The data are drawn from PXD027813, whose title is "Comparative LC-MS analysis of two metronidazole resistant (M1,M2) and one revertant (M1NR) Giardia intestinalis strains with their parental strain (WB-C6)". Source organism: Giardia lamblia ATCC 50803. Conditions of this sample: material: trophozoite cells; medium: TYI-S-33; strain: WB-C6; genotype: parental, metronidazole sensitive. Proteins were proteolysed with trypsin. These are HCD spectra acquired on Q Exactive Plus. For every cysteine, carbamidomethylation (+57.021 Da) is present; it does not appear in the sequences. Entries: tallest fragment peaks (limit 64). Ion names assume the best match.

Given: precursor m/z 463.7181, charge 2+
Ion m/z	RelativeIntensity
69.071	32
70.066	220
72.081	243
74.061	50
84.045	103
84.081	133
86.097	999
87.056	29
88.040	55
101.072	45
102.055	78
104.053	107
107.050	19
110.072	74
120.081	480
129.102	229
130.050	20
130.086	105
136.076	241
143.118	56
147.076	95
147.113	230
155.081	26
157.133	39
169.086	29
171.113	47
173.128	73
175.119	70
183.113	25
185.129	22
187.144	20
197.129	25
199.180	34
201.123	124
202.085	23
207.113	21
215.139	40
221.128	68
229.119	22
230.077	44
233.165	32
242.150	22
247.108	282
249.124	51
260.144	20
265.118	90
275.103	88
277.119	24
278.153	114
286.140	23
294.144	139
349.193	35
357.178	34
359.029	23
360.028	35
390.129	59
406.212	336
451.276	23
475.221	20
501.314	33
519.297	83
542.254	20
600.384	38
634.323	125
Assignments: imm. E-H2O (84.045), imm. K-NH3 (84.081), imm. L/I (86.097), imm. D (88.040), a1 (102.055), imm. M (104.053), y1-H2O (129.102), y1-NH3 (130.086), imm. Y (136.076), int(IG-CO) (143.118), y1 (147.113), int(IG) (171.113), int(DI-CO) (201.123), int(DI) (229.119), int(IGA) (242.150), y2-H2O (260.144), a2 (265.118), b2-H2O (275.103), y2 (278.153), int(DIG) (286.140), y3 (349.193), int(DIGA) (357.178), b3-H2O (390.129), y4 (406.212), y5 (519.297), y6 (634.323)
Candidate: EYDIGAMK, probability 0.99
Chemical formula: C40H63N9O14S
Calculated mass: 925.4215 Da
Explained intensity: 58%
Bonds covered: 6 of 7
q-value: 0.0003
From protein: Cathepsin L (GL50803_0016380, A8BWI1)
Organism: Giardia intestinalis
Residues whose order the peaks leave open: E1-Y2